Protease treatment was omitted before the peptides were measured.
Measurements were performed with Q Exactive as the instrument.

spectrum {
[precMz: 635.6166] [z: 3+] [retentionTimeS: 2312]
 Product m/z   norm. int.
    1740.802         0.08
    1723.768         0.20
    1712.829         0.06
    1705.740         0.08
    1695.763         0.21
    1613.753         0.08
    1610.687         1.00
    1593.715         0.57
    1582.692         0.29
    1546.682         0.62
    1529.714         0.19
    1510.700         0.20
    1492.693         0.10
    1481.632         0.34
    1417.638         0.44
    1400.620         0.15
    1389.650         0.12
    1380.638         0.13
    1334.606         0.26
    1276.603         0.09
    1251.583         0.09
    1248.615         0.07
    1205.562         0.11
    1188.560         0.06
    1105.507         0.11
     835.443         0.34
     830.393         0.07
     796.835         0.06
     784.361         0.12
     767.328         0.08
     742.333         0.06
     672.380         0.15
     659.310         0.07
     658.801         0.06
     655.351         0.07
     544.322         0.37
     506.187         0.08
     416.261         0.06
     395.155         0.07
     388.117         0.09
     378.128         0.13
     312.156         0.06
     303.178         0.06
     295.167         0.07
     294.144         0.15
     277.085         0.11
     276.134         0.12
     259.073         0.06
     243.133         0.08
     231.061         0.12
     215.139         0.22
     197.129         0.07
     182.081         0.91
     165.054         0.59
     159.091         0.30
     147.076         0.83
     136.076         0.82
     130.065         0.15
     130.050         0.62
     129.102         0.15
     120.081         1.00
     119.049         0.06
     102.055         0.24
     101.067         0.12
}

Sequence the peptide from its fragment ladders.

The neutral mass of the precursor (m/z 635.6166, 3+) is 1903.828 Da.

b ions in order from the N-terminus, measured from a proton (1.007):
b2 231.061: +230.054 = possibly D + D
b3 378.128: +147.067 = F
b4 506.187: +128.059 = Q
b? 1205.562: +699.375 = a stretch that the mass alone does not identify
b? 1334.606: +129.044 = E
b? 1481.632: +147.026 = M(+15.99)
b? 1610.687: +129.055 = E
b? 1723.768: +113.081 = L/I
Subtracting water and the last b ion from MH+: 163.06 = Y

The steps fix <230.054>FQ<699.375>EM[+15.9949]ELY, where a mass stands for residues that they leave open. L stands for leucine or isoleucine, which have the same mass.

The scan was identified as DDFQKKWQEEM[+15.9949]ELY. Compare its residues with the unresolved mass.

- DD: calculated 230.054, observed 230.054
- KKWQE: calculated 699.370, observed 699.375
The peptide's calculated mass is 1903.830 Da.

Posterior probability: 99%
Fragment matches:
- Imm-E, 102.06
- Imm-F, 120.08
- Imm-Y, 136.08
- Imm-W, 159.09
- y(1), 182.08
- b(2), 231.06
- y(2), 295.17
- b(3), 378.13
- b(4), 506.19
- b(10)-H2O++, 658.80
- b(12)-H2O++, 796.84
- b(9), 1205.56
- b(10), 1334.61
- b(11)-CH4SO, 1417.64
- b(11), 1481.63
- y(11)-NH3, 1510.70
- b(12)-CH4SO, 1546.68
- a(12), 1582.69
- b(12), 1610.69
- a(13), 1695.76
- b(13)-H2O, 1705.74
- b(13), 1723.77